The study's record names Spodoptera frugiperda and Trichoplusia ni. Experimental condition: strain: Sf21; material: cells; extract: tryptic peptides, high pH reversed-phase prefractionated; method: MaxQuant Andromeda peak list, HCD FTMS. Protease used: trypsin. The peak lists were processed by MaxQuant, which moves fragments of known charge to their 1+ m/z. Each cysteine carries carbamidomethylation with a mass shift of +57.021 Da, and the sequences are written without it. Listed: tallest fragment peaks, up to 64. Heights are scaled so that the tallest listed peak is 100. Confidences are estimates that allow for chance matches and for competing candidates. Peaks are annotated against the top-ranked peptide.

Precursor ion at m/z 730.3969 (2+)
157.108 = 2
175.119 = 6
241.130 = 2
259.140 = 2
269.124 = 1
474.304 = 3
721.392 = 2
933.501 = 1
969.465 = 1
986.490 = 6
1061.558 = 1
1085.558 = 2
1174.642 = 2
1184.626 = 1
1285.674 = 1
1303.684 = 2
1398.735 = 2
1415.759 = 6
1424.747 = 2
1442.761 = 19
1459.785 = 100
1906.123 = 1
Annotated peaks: 175.119 y1 +R, 474.304 y4 +VVT, 933.501 y8, 1061.558 y9 +Q, 1174.642 y10 +I, 1303.684 y11 +E, 986.490 b8, 1085.558 b9 +V, 1184.626 b10 +V, 1285.674 b11 +T, 157.108 y1-H2O, 259.140 y2-NH3, 269.124 b2-NH3, 969.465 b8-NH3, 721.392 precursor-H2O++, 1459.785 precursor
Assignment: REIQTTQEVVTR (prob. 0.99)
Modified residues: none; Formula: C60H106N20O22; Monoisotopic mass: 1458.7791 Da; Mass error: +0.1 ppm; Matched intensity: 81%; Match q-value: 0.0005; Observed mass: 1458.779 Da